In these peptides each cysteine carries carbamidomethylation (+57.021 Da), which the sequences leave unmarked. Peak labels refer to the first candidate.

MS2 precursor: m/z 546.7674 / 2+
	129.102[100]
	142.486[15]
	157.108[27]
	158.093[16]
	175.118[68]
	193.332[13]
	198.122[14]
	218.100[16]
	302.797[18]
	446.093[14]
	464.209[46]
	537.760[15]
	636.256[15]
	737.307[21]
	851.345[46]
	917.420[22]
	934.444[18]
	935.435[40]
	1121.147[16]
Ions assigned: y1 +R (175.118) | y4 +SSD (464.209) | y6 +GD (636.256) | y7 +T (737.307) | y8 +N (851.345) | y1-H2O (157.108) | y1-NH3 (158.093) | precursor-H2O^2+ (537.760)
Possible identities:
#1 KLNTGDSSDR [99%]
Mods: none; Elemental formula: C42H73N15O19; Calculated monoisotopic mass: 1091.5207 Da; Precursor error: -0.4 ppm; Residues the ladder does not order: K1-L2, G5-D6, S7-D9

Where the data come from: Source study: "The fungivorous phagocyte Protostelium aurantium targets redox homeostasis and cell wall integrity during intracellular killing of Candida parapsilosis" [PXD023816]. Species in the dataset: Lodderomyces parapsilosis and Planoprotostelium fungivorum. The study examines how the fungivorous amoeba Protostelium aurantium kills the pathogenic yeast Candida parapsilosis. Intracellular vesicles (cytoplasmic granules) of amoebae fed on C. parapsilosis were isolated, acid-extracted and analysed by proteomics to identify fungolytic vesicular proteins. Recorded for this sample: material: amoeba trophozoite cytoplasmic granules; medium: 2 mM phosphate buffer with Candida parapsilosis as food; extract: 2% acetic acid extract of membrane pellet, 10 kDa concentrated. Cleaved with trypsin. Measurements were performed with Q Exactive HF as the instrument.